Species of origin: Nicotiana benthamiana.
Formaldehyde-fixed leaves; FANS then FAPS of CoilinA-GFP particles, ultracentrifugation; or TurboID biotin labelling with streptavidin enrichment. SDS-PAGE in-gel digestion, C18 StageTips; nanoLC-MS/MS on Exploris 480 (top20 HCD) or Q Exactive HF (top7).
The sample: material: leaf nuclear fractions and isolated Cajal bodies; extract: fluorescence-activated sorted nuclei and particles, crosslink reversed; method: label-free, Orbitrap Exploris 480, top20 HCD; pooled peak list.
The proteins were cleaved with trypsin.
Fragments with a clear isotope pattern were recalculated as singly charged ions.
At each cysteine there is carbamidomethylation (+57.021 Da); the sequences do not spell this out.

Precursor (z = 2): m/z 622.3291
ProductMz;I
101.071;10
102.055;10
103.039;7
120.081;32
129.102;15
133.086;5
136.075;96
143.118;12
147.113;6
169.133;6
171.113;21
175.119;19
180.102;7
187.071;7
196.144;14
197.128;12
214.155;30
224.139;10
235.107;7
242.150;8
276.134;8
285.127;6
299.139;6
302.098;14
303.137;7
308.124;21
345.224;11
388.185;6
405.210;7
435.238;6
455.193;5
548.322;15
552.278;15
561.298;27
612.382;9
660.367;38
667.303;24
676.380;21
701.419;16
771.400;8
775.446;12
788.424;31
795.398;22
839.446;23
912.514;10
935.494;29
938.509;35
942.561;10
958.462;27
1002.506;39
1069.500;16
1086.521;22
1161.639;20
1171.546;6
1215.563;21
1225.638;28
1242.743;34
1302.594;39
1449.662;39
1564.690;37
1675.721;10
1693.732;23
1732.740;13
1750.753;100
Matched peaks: 175.119: y1 | 435.238: y3 | 548.322: y4 | 676.380: y5 | 839.446: y6 | 1002.506: y7 | 242.150: b2 | 405.210: b3 | 612.382: y5-CH4SO | 775.446: y6-CH4SO | 938.509: y7-CH4SO | 224.139: b2-H2O | 388.185: b3-NH3 | 101.071: a1 | 214.155: a2 | 455.193: int. YYQ | 136.075: imm(Y)
Sequence: QIYYQLM[+15.9949]IR, probability 0.99
Mods: oxidation on M7; Elemental formula: C57H90N14O15S; Calculated monoisotopic mass: 1242.6431 Da; Error: +0.5 ppm; Backbone bonds with an ion: 6 of 8; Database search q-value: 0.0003